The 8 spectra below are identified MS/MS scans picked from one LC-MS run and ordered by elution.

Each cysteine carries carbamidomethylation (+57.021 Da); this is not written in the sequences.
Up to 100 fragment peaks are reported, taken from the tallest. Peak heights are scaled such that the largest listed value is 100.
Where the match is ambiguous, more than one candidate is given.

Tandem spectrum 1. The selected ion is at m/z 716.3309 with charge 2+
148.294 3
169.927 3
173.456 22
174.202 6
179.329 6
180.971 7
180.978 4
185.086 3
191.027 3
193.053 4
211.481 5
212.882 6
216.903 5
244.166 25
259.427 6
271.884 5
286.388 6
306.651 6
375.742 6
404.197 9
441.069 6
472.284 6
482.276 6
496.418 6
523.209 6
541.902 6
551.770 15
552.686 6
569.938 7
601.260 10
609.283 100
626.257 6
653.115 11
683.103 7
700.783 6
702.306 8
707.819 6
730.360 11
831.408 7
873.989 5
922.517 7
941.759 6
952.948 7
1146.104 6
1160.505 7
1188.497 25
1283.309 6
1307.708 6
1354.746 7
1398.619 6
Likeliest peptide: VDDRDTPQTCPK
Certainty: 99%
Modified residues: only the fixed ones; Formula: C57H94N18O23S; Bond coverage: 6 of 11; Observed mass: 1430.647 Da; Order taken from the database: V1-D2, R4-D5, P7-T9, P11-K12
Fragment annotation: 244.166 [y2], 404.197 [y3], 730.360 [y6], 831.408 [y7], 551.770 [y9(2+)], 609.283 [y10(2+)], 601.260 [b5], 702.306 [b6], 1188.497 [b10], 1160.505 [a10], 707.819 [precursor-NH3(2+)]

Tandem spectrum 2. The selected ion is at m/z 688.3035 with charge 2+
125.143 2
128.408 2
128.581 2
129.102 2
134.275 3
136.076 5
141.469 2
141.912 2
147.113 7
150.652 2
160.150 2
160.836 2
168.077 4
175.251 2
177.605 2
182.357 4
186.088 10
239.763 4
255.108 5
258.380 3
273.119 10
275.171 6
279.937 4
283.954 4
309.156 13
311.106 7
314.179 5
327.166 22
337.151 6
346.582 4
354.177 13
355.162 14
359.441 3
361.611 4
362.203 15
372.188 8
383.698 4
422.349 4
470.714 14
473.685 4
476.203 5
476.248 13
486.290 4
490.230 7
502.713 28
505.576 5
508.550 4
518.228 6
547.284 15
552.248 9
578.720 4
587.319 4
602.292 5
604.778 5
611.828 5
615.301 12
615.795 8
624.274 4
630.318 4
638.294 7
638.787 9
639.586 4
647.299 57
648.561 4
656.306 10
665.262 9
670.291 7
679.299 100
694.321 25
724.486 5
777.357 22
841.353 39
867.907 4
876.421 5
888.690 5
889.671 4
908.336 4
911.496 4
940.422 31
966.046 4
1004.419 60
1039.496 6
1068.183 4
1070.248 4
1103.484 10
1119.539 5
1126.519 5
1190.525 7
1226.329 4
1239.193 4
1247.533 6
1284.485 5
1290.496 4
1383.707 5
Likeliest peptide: QGSVYM(ox)M(ox)ANSGAK
Certainty: 99%
Modified residues: oxidation on M6 and oxidation on M7; Formula: C55H90N16O21S2; Bond coverage: 11 of 12; Observed mass: 1374.592 Da; Order taken from the database: G11-A12
Fragment annotation: 147.113 [y1], 275.171 [y3], 362.203 [y4], 476.248 [y5], 547.284 [y6], 694.321 [y7], 841.353 [y8], 1004.419 [y9], 502.713 [y9(2+)], 1103.484 [y10], 552.248 [y10(2+)], 1190.525 [y11], 1247.533 [y12], 624.274 [y12(2+)], 186.088 [b2], 273.119 [b3], 372.188 [b4], 129.102 [y1-H2O], 630.318 [y7-CH4SO], 777.357 [y8-CH4SO], 940.422 [y9-CH4SO], 470.714 [y9-CH4SO(2+)], 1126.519 [y11-CH4SO], 168.077 [b2-H2O], 255.108 [b3-H2O], 354.177 [b4-H2O], 355.162 [b4-NH3], 518.228 [b5-NH3], 665.262 [b6-NH3], 656.306 [precursor-CH4SO(2+)], 679.299 [precursor-H2O(2+)], 311.106 [YM(ox) internal], 136.076 [imm. Y]

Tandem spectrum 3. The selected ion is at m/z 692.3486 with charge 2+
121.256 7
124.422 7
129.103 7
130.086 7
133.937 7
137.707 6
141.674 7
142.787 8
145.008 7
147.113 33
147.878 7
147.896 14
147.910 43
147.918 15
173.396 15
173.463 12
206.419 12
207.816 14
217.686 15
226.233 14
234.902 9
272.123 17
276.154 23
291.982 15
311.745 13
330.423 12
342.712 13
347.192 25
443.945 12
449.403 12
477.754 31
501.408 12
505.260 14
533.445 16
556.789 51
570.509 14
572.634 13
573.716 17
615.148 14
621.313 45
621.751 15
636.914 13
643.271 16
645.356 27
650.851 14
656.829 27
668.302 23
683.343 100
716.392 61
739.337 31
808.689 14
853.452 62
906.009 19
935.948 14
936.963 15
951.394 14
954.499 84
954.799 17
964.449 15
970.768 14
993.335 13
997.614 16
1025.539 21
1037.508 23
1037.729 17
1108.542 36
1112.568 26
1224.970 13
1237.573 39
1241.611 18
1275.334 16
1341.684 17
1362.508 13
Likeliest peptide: AAESATHAANLAEK
Certainty: 99%
Modified residues: none; Formula: C57H94N18O22; Bond coverage: 11 of 13; Observed mass: 1382.683 Da; Order taken from the database: A9-L11
Fragment annotation: 147.113 [y1], 276.154 [y2], 347.192 [y3], 645.356 [y6], 716.392 [y7], 853.452 [y8], 954.499 [y9], 477.754 [y9(2+)], 1025.539 [y10], 1112.568 [y11], 556.789 [y11(2+)], 1241.611 [y12], 621.313 [y12(2+)], 656.829 [y13(2+)], 272.123 [b3], 668.302 [b7], 739.337 [b8], 1037.508 [b11], 1108.542 [b12], 1237.573 [b13], 129.103 [y1-H2O], 130.086 [y1-NH3], 683.343 [precursor-H2O(2+)]

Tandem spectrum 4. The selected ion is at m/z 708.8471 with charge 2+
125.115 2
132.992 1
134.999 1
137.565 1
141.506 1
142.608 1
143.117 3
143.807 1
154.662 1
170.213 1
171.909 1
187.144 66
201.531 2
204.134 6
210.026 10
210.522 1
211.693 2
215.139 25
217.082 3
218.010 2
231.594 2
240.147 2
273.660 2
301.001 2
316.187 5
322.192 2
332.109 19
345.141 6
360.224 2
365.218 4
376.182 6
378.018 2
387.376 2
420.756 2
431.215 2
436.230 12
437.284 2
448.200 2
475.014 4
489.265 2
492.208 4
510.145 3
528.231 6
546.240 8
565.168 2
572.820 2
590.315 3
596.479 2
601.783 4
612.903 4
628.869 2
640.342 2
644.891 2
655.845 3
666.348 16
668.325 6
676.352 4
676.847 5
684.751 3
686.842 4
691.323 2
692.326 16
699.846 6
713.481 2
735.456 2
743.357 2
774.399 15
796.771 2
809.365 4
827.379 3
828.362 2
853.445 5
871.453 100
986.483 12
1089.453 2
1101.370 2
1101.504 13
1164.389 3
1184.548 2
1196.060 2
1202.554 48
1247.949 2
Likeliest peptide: TITDDPPSTLGDGK
Certainty: 99%
Modified residues: none; Formula: C59H97N15O25; Bond coverage: 9 of 13; Observed mass: 1415.680 Da; Order taken from the database: T1-I2, P7-S8, G11-D12, G13-K14
Fragment annotation: 204.134 [y2], 376.182 [y4], 489.265 [y5], 590.315 [y6], 774.399 [y8], 871.453 [y9], 436.230 [y9(2+)], 986.483 [y10], 1101.504 [y11], 1202.554 [y12], 601.783 [y12(2+)], 215.139 [b2], 316.187 [b3], 431.215 [b4], 546.240 [b5], 827.379 [b8], 853.445 [y9-H2O], 1184.548 [y12-H2O], 528.231 [b5-H2O], 809.365 [b8-H2O], 187.144 [a2], 699.846 [precursor-H2O(2+)], 217.082 [TD internal], 332.109 [TDD internal]

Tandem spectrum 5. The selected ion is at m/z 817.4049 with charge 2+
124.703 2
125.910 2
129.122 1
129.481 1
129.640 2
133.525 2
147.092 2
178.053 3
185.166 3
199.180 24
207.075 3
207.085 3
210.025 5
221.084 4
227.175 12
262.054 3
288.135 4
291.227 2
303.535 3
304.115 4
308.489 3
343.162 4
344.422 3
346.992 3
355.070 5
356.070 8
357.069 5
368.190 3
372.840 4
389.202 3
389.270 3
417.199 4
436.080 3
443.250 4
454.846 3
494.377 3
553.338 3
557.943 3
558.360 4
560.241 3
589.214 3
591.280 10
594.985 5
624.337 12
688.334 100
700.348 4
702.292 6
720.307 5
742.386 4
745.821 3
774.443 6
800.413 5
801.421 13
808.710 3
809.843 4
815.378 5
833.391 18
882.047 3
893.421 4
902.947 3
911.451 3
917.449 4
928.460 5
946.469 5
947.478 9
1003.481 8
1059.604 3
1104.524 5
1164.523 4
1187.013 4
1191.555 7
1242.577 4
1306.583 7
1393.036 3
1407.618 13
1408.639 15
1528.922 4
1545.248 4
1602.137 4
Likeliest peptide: IITDSTSDIPPEM(ox)AK
Certainty: 99%
Modified residues: oxidation on M13; Formula: C69H116N16O27S; Bond coverage: 8 of 14; Observed mass: 1632.795 Da; Order taken from the database: S7-D8, P11-K15
Fragment annotation: 591.280 [y5], 688.334 [y6], 801.421 [y7], 1003.481 [y9], 1104.524 [y10], 1191.555 [y11], 1306.583 [y12], 1407.618 [y13], 227.175 [b2], 443.250 [b4], 833.391 [b8], 946.469 [b9], 624.337 [y6-CH4SO], 1242.577 [y12-CH4SO], 700.348 [b7-H2O], 815.378 [b8-H2O], 928.460 [b9-H2O], 199.180 [a2], 304.115 [TDS internal], 417.199 [ITDS internal]

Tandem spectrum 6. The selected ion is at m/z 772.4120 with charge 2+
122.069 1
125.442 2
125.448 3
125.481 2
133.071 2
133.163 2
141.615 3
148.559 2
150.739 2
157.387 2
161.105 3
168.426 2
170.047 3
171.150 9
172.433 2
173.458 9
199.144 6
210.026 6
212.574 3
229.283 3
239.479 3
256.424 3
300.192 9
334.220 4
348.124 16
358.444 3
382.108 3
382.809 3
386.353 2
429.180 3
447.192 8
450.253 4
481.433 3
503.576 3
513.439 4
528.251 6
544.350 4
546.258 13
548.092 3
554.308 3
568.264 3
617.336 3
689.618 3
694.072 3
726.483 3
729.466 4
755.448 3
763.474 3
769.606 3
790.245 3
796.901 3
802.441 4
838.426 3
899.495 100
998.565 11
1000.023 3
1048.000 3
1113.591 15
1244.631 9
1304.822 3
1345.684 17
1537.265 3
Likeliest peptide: VVTMDVPGQEVITR
Certainty: 90%
Modified residues: none; Formula: C66H114N18O22S; Bond coverage: 6 of 13; Observed mass: 1542.809 Da; Order taken from the database: G8-R14
Fragment annotation: 802.441 [y7], 899.495 [y8], 450.253 [y8(2+)], 998.565 [y9], 1113.591 [y10], 1244.631 [y11], 1345.684 [y12], 199.144 [b2], 300.192 [b3], 546.258 [b5], 528.251 [b5-H2O], 171.150 [a2], 348.124 [TMD internal], 447.192 [VTMD internal]

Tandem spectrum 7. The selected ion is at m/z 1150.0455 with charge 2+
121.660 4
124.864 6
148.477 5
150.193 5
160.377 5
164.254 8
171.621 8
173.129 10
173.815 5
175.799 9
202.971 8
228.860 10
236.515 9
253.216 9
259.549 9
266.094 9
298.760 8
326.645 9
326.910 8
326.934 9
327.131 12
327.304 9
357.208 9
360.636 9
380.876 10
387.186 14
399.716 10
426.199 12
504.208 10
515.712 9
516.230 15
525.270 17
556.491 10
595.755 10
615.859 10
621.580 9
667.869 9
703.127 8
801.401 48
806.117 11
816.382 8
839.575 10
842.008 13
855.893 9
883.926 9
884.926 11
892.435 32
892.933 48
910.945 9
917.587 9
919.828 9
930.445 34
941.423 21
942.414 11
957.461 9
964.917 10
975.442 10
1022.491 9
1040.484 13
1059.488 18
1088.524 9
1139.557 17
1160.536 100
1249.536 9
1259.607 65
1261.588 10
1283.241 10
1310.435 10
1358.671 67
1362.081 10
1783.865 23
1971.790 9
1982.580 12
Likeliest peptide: SLADEPNDVVVTEEPEEEGIK
Certainty: 90%
Modified residues: none; Formula: C97H155N23O41; Bond coverage: 8 of 20; Observed mass: 2298.076 Da; Order taken from the database: S1-D4, P6-V9, P15-K21
Fragment annotation: 801.401 [y7], 930.445 [y8], 1059.488 [y9], 1160.536 [y10], 1259.607 [y11], 1358.671 [y12], 1783.865 [y16], 892.435 [y16(2+)], 387.186 [b4], 516.230 [b5], 941.423 [b9], 1040.484 [b10], 1139.557 [b11], 883.926 [y16-NH3(2+)], 1022.491 [b10-H2O], 173.129 [a2], 327.131 [PND internal], 426.199 [PNDV internal], 525.270 [PNDVV internal], 892.933 [y16(2+) M+1]

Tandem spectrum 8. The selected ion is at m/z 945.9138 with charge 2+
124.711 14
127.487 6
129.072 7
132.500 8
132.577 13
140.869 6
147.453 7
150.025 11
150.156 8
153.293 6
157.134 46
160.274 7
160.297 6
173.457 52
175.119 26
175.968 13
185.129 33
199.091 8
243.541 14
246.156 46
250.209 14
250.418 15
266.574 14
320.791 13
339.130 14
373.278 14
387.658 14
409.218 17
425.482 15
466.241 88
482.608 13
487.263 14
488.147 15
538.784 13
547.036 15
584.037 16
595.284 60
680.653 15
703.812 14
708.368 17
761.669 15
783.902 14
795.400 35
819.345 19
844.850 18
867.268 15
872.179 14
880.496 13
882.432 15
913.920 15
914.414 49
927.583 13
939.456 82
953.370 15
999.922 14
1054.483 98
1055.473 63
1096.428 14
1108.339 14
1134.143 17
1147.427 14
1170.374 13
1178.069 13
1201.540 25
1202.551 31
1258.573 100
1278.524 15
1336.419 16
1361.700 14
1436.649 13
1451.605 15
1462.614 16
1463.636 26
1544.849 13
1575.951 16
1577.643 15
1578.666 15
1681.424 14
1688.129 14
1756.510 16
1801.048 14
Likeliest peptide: ALEDGM(ox)GFDGSSIEGYAR
Certainty: 99%
Modified residues: oxidation on M6; Formula: C79H119N21O31S; Bond coverage: 15 of 17; Observed mass: 1889.813 Da; Order taken from the database: A1-L2, G5-M6
Fragment annotation: 175.119 [y1], 246.156 [y2], 409.218 [y3], 466.241 [y4], 595.284 [y5], 708.368 [y6], 795.400 [y7], 882.432 [y8], 939.456 [y9], 1054.483 [y10], 1201.540 [y11], 1258.573 [y12], 1462.614 [y14], 1577.643 [y15], 185.129 [b2], 1096.428 [b11], 844.850 [y16-H2O(2+)], 1278.524 [b13-H2O], 157.134 [a2], 913.920 [precursor-CH4SO(2+)], 1202.551 [y11 M+1]

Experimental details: Organism of origin: Dehalococcoides mccartyi CBDB1. The study examines how the proteome and the lysine acetylome of the organohalide-respiring bacterium Dehalococcoides mccartyi strain CBDB1 change across growth phases when it grows on 1,2,3-trichlorobenzene. Triplicate cultures were harvested in exponential and stationary phase. A second experiment also covered the inoculum and a control culture without electron acceptor, alongside transcript quantification of reductive dehalogenase genes. Urea lysis with freeze/thaw and sonication, DTT/IAA, trypsin digestion, C18 desalting; acetyl-lysine peptides enriched with PTMScan antibody beads; nanoLC C18 100 min gradient, Orbitrap Fusion or Q Exactive HF, HCD data-dependent acquisition. The enzyme used for digestion was trypsin.